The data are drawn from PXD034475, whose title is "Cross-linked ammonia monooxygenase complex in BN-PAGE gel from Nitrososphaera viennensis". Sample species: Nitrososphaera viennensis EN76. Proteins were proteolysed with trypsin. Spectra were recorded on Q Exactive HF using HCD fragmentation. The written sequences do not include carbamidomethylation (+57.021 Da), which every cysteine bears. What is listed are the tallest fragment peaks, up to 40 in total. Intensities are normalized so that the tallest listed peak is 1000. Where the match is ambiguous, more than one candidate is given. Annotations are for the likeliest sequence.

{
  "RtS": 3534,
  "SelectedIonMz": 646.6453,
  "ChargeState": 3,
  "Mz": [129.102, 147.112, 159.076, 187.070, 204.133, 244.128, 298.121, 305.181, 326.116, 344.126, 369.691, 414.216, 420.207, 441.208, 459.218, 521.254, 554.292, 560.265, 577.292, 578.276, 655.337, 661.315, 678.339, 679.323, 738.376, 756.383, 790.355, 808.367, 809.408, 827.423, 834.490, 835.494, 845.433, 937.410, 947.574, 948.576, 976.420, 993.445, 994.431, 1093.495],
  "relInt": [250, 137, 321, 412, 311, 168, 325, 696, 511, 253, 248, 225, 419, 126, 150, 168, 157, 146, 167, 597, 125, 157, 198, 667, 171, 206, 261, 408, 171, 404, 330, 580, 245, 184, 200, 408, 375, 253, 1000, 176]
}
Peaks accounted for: {"y1-18": 129.102, "y1": 147.112, "internal-TG": 159.076, "internal-GE": 187.070, "y2": 204.133, "b3": 244.128, "y3": 305.181, "y4": 420.207, "b5-18": 441.208, "b5": 459.218, "y5": 521.254, "b6-18": 554.292, "y6-18": 560.265, "y6": 578.276, "b7-18": 655.337, "y7-18": 661.315, "y7": 679.323, "b8-18": 756.383, "y8-18": 790.355, "y8": 808.367, "b9-18": 827.423, "b9": 845.433, "y9": 937.410, "y10-18": 976.420, "y10": 994.431, "y11": 1093.495}
Candidate sequences:
#1 SGVNTLTTAVGEETGTN[Deamidated]TGK 99%
Mods: deamidation on N17
Elemental formula: C78H132N22O35
Calculated mass: 1936.9225 Da
Explained intensity: 67%
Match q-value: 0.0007
From protein: Uncharacterized protein (NVIE_016740, A0A060HS03)
Residues: 882-901
Taxon: Nitrososphaera viennensis